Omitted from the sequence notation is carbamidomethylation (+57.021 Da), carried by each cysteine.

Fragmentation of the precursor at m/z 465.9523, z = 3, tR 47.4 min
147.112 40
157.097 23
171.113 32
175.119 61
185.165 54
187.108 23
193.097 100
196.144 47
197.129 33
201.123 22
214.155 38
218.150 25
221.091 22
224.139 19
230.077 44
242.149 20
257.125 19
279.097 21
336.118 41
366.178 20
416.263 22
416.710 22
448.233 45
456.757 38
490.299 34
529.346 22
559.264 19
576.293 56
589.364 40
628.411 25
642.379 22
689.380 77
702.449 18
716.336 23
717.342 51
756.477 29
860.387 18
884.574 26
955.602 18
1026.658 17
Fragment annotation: y1 +R at 175.12 | y3 +LQ at 416.26 | y4 +I at 529.35 | y5 +V at 628.41 | y6 +Q at 756.48 | y7 +K at 884.57 | y8 +A at 955.60 | y9 +A at 1026.66 | b2 +IG at 171.11 | b3 +A at 242.15 | b3-H2O at 224.14 | a3 at 214.16 | internal GAQ at 257.13
Suggested sequence: IGAQAAKQVILQR
Confidence: 99%
Other candidates: none close
Modified residues: none
Calculated mass: 1394.8358 Da
Share of listed intensity explained: 26%
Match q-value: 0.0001
Neutral mass: 1394.835 Da
Order not shown by the fragments: I1-G2, L11-Q12

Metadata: The biological material was derived from Cupriavidus metallidurans CH34. Conditions of this sample: medium: Tris-buffered mineral salt medium with sodium gluconate. Proteins were subjected to digestion with trypsin. Setup: Orbitrap Exploris 480, HCD.